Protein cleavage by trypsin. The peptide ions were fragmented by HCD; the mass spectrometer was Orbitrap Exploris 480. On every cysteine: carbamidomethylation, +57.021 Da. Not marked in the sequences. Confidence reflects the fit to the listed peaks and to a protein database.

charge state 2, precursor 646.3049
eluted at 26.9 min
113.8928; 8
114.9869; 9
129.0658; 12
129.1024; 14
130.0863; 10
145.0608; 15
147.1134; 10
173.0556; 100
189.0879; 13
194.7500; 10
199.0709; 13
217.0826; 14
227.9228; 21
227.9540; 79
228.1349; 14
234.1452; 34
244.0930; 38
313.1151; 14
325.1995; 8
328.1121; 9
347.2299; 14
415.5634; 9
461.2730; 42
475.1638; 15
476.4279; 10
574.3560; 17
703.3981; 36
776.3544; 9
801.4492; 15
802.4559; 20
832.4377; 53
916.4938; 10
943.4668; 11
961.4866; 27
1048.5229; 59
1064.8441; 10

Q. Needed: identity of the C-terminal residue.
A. Lysine, written K.

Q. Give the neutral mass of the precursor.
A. 1290.595 Da, obtained as 2 × (m/z − 1.00728).

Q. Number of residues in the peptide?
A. 12 residues long.

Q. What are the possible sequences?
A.
1. DGASEEEINLSK (99%)

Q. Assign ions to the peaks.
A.
  147.1134 y1+
  234.1452 y2+
  347.2299 y3+
  461.2730 y4+
  574.3560 y5+
  703.3981 y6+
  832.4377 y7+
  961.4866 y8+
  1048.5229 y9+
  173.0556 b2+
  244.0930 b3+
  129.1024 y1-H2O+
  130.0863 y1-NH3+
  943.4668 y8-H2O+
  313.1151 b4-H2O+
  145.0608 a2+
  129.0658 int(GA)
  189.0879 int(SE-CO)
  199.0709 int(SE-H2O)
  217.0826 int(SE)
  228.1349 int(IN)

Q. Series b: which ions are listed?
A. b2 and b3.